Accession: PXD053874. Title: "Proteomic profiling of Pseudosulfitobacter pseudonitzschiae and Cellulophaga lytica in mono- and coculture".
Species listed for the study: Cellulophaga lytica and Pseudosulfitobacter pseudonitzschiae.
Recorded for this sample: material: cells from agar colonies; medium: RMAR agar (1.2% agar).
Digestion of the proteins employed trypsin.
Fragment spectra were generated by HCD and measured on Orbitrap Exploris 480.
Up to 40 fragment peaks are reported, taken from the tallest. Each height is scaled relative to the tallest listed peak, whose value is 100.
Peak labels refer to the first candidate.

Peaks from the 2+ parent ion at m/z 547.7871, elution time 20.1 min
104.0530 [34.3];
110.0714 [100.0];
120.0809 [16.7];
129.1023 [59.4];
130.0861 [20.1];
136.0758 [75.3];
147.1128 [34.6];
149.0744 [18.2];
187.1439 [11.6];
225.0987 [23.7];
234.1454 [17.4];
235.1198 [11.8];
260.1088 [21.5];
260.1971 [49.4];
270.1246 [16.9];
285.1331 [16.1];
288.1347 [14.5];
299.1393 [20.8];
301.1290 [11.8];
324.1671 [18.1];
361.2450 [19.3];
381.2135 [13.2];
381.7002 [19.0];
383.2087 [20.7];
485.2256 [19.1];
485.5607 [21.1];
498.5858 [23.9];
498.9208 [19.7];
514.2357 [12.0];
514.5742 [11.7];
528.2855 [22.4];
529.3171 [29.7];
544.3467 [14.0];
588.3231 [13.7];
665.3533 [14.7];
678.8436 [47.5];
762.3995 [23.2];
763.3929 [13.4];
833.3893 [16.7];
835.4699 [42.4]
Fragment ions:
104.0530 Imm-M
129.1023 y1-H2O
130.0861 y1-NH3
136.0758 Imm-Y
147.1128 y1
260.1088 b2
544.3467 y5
835.4699 y7
Top candidate: MQYQGVLQK, probable, 90%
Modifications: none | Chemical formula: C48H79N13O14S | Monoisotopic mass: 1093.5590 Da | Precursor mass error: +0.6 ppm | Matched intensity: 30% | Cleavages seen: 3 of 8 | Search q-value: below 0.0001 | Source protein: DUF2797 domain-containing protein (Celly_1933, F0RD55) | Protein positions: 1-9 | Species: Cellulophaga lytica | Order not shown by the fragments: M1-Q2, Y3-Q4, G5-Q8